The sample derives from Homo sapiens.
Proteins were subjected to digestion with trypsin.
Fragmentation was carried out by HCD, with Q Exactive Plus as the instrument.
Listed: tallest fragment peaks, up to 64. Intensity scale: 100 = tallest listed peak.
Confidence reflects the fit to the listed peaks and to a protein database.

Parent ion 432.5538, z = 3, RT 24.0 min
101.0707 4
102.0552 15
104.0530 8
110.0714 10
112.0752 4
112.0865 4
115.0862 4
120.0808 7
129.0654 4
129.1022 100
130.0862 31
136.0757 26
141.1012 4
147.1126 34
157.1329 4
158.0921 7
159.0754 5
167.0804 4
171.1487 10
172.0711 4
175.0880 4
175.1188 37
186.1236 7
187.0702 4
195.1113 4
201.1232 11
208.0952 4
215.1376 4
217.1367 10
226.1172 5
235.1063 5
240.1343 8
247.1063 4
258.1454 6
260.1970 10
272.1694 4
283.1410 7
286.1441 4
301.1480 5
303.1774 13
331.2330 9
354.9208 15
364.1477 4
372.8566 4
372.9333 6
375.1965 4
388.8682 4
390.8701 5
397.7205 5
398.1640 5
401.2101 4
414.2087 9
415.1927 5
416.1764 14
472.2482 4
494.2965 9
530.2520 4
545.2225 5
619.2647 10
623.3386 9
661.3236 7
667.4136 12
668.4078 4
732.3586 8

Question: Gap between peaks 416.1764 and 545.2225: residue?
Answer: The gap amounts to 129.0461; the matching residue is glutamate (E) at residue mass 129.0426.

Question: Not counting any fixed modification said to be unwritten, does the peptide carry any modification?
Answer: No reportable modification.

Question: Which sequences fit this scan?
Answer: DGKDEKEYALK
Confidence: 0.99

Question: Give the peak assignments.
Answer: 147.1126 = y1 | 260.1970 = y2 | 331.2330 = y3 | 494.2965 = y4 | 623.3386 = y5 | 301.1480 = b3 | 416.1764 = b4 | 545.2225 = b5 | 129.1022 = y1-H2O | 130.0862 = y1-NH3 | 283.1410 = b3-H2O | 398.1640 = b4-H2O | 364.1477 = int. EYA | 102.0552 = immonium E | 136.0757 = immonium Y

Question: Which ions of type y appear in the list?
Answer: y1, y2, y3, y4 and y5.

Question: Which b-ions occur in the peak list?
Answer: b3, b4 and b5.

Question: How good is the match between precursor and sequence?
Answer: The theoretical value, m/z 432.5541, yields a relative error of -0.7 ppm.

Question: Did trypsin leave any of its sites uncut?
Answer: Yes, 2: after K3 and K6.